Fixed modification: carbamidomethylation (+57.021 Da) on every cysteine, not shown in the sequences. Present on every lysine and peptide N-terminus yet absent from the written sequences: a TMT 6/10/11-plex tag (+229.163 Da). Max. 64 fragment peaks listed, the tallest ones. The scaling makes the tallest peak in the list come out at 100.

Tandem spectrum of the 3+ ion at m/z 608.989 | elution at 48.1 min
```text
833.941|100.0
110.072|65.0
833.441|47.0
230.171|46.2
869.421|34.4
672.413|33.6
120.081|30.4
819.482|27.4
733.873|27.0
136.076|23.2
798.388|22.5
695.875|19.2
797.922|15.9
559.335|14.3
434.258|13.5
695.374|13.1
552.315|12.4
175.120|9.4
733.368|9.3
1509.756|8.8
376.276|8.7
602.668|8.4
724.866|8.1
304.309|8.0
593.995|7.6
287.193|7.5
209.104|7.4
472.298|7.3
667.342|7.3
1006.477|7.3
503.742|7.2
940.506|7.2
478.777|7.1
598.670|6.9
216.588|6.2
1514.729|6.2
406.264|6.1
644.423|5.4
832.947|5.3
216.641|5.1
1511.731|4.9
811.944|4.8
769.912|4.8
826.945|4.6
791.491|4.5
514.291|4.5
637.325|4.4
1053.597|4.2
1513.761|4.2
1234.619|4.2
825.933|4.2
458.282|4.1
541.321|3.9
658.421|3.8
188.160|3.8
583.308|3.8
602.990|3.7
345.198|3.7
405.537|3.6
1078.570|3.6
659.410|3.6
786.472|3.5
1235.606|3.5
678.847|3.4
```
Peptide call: DITLFHAMDTLYR (prob. 99%)
Theoretical neutral mass: 1823.9443 Da
Bond coverage: 10 of 12
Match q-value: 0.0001
Source protein: Metastasis associated 1 family, member 3 (Mta3, A0A0G2JTK6)
Location: 231-243
Order taken from the database: T10-Y12
Matched peaks: imm. H (110.07), imm. F (120.08), imm. Y (136.08), y(1) (175.12), HA internal (209.10), whole tag (230.17), b(1) (345.20), b(2) (458.28), b(6)++ (478.78), y(8)++ (503.74), b(7)++ (514.29), b(3)-H2O (541.32), y(4) (552.32), b(3) (559.34), p-H2O+++ (602.99), b(9)++ (637.33), a(4) (644.42), y(5) (667.34), b(4) (672.41), b(10)-H2O++ (678.85), a(5) (791.49), y(6) (798.39), b(5) (819.48), b(12)++ (825.93), y(7) (869.42), y(8) (1006.48)

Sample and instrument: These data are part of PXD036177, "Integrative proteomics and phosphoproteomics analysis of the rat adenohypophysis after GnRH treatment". The sample was prepared from Rattus norvegicus. Experimental condition: material: adenohypophysis; multiplexed conditions: negative control and GnRH (gonadorelin) treated. Enzymatic digestion was performed using trypsin. Instrument: Q Exactive HF; fragmentation: HCD.